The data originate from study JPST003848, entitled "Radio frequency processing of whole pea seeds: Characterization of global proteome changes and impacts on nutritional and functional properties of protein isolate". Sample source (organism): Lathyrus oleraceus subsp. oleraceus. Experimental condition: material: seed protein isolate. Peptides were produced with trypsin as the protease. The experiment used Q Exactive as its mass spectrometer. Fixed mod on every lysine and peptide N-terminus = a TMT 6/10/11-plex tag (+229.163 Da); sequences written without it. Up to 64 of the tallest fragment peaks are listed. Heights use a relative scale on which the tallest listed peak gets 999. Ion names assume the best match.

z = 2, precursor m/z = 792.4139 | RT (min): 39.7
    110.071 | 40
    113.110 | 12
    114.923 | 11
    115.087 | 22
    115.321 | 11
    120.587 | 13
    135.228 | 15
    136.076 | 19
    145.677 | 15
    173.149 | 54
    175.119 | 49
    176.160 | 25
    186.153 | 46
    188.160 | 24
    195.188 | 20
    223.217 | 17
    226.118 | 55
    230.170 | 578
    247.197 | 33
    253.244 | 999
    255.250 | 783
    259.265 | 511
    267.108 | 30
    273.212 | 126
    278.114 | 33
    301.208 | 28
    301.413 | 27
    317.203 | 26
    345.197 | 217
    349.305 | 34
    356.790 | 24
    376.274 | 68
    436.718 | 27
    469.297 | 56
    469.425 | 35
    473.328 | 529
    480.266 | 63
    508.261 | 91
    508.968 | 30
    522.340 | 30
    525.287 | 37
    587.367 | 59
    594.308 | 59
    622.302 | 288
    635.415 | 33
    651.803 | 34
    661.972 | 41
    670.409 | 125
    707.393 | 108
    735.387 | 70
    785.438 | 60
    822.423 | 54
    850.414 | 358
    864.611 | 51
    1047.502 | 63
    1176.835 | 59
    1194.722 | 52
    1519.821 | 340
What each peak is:
376.274: y1 +K
473.328: y2 +P
587.367: y3 +N
345.197: b1 +D
508.261: b2 +Y
622.302: b3 +N
735.387: b4 +I
850.414: b5 +D
670.409: y4-CH4SO
785.438: y5-CH4SO
317.203: a1
480.266: a2
594.308: a3
707.393: a4
822.423: a5
136.076: Y immonium
230.170: whole tag
Sequence: DYNIDM(+15.99)NPK (secure, 99%)
Modified residues: oxidation on M6
Matched intensity: 41%
Bonds covered: 8 of 8
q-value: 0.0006
Neutral mass: 1582.813 Da
Stretches of unproven order: none